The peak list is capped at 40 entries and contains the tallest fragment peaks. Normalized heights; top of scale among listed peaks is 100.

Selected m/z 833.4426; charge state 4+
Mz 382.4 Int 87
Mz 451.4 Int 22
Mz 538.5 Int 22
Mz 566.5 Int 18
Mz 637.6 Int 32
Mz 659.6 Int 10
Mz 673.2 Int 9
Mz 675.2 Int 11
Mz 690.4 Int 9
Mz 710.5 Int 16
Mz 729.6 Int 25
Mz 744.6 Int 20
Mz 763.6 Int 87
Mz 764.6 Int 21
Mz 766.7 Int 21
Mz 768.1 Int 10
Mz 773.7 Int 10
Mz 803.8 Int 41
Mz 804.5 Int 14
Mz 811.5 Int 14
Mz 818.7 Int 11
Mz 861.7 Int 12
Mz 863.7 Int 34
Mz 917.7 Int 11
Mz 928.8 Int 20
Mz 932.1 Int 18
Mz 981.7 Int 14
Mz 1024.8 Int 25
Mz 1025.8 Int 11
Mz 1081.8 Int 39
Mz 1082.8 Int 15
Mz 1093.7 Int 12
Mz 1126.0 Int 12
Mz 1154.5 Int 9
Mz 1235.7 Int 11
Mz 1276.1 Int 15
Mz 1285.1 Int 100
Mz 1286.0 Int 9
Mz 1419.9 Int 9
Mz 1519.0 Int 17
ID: [+304.2071]-QLLSDYGPPSLGYTQGTGNSQVPQSK[+304.2071] (probable)
Mods: a TMTpro tag on the N-terminus and a TMTpro tag on K26
Elemental formula: C134[13C]14H234N34[15N]4O48
Bond coverage: 10 of 25
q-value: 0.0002
Source protein: Cyclin-dependent kinase 2-associated protein 1 (CDK2AP1, O14519)
Location: 37-62
Stretches of unproven order: Q1-L3, S4-D5, P8-L11, G12-Y13, Q15-V22, P23-Q24
Fragment annotation: b22 2+ at 1285.1, y4 2+ at 382.4, y4 at 763.6, b7 at 1081.8, b4-NH3 at 729.6, b6 at 1024.8, y2 at 538.5, y1 at 451.4, y4 13C at 764.6, y15 2+ at 928.8, b7 13C at 1082.8, b5 at 861.7, y19 2+ at 1126.0, y13 2+ at 818.7, b6 13C at 1025.8, b3 at 659.6, y12 2+ at 768.1, y20 2+ at 1154.5

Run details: The sample was sourced from Homo sapiens. Proteome integral solubility alteration (PISA) thermal stability assays were used to find proteins whose thermostability changes with calcium, across human cell lysate, yeast lysate and mouse mitochondria. In these runs, HEK293T lysates treated with EGTA, calcium, magnesium or calcium plus magnesium were heated over a 42-62 °C gradient, and the soluble fractions were TMTpro-multiplexed and fractionated. Sample conditions: strain: HEK293T; material: cell lysate, soluble fraction after heating; treatment: thermal gradient 42-62 °C (PISA). The peptides result from digestion with trypsin. Fragmentation by CID; spectra measured on Orbitrap Eclipse. Fragment masses are of low resolution, good to about 0.5 m/z.